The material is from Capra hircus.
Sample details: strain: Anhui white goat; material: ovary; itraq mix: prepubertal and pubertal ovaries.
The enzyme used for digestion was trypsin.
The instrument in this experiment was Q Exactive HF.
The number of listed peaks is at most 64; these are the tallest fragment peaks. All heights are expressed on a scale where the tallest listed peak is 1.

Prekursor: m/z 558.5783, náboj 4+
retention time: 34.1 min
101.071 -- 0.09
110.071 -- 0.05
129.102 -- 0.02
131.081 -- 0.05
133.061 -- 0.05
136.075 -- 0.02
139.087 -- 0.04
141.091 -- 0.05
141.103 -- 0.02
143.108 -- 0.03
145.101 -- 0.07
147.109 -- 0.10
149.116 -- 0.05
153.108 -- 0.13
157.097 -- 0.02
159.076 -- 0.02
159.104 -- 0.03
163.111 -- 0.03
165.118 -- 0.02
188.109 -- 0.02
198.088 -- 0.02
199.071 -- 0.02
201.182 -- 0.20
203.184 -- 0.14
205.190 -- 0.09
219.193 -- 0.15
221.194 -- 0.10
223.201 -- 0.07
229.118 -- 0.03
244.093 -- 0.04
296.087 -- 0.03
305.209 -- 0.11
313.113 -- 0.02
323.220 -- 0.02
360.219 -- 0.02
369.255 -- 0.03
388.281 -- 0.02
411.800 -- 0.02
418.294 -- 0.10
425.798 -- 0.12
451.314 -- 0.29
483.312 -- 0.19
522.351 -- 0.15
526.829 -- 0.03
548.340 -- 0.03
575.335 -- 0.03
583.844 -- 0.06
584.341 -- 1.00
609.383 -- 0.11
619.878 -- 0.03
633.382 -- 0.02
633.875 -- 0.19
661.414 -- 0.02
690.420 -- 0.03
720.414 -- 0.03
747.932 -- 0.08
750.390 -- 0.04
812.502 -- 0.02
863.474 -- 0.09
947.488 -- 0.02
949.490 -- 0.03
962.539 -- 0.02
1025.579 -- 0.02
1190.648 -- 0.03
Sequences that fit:
1) [iTRAQ8plex]-LK[iTRAQ8plex]DSDVLDQSAK[iTRAQ8plex] (prob. 99%)
PTMs: an iTRAQ 8-plex tag on the N-terminus, an iTRAQ 8-plex tag on K2 and an iTRAQ 8-plex tag on K12
Calculated mass: 2230.2937 Da
Precursor mass error: -4.3 ppm
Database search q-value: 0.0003
Order not fixed by the main ion series: none
Annotated peaks: {"y1": 451.314, "y2": 522.351, "y3": 609.383, "b1": 418.294, "b2++": 425.798, "b3++": 483.312, "b4++": 526.829, "b5++": 584.341, "b6++": 633.875, "b7++": 690.420, "b8++": 747.932, "y4-NH3": 720.414, "y4-H2O++": 360.219, "b5-H2O++": 575.335, "SA-CO internal": 131.081, "SA internal": 159.076, "LD internal": 229.118, "DQ internal": 244.093, "K[iTRAQ8plex]DSD internal": 750.390, "imm(Q)": 101.071, "intact tag": 305.209}